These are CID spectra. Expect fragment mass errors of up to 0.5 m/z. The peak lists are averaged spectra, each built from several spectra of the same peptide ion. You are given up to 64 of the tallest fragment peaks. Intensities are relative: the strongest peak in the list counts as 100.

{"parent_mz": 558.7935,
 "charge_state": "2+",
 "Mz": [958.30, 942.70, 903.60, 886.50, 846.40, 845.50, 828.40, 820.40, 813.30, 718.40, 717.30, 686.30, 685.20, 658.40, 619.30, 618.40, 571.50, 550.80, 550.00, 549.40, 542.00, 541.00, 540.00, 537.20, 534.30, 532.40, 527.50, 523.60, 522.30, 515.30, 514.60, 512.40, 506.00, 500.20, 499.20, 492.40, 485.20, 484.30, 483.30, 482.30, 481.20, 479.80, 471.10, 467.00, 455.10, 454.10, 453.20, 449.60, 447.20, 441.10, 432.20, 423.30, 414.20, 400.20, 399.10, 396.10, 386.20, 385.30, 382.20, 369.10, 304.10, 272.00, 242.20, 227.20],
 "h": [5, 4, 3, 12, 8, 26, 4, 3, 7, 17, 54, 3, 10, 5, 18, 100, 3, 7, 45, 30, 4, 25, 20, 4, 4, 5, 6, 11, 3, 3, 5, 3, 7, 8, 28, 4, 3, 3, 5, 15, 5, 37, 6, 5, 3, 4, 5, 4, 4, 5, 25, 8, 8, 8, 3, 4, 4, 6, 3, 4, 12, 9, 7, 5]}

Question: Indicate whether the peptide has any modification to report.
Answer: None.

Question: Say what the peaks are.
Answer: b(3) 272.00 | y(2) 304.10 | b(4)-H2O 382.20 | b(4) 400.20 | y(3)-H2O or y(6)-H2O 2+ 414.20 | y(3) 432.20 | y(7) 2+ 479.80 | b(5)-H2O 481.20 | b(5)-NH3 482.30 | b(5)-NH3 isotope 483.30 | b(5) 499.20 | b(5) isotope 500.20 | precursor-H2O 2+ 550.00 | y(4) 618.40 | y(4) isotope 619.30 | b(6) 685.20 | b(6) isotope 686.30 | y(5) 717.30 | y(5) isotope 718.40 | b(7) 813.30 | y(6)-NH3 828.40 | y(6) 845.50 | y(6) isotope 846.40

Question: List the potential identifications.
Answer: SALQVWQER
Conf.: very strong, 99%
Alternatives: none close

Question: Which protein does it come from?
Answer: SAGA complex/NuA4 acetyltransferase complex subunit Tra1 (tra1, Q9HFE8), residues 2767 to 2775.

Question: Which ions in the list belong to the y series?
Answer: y2, y3, y4, y5, y6 and y7.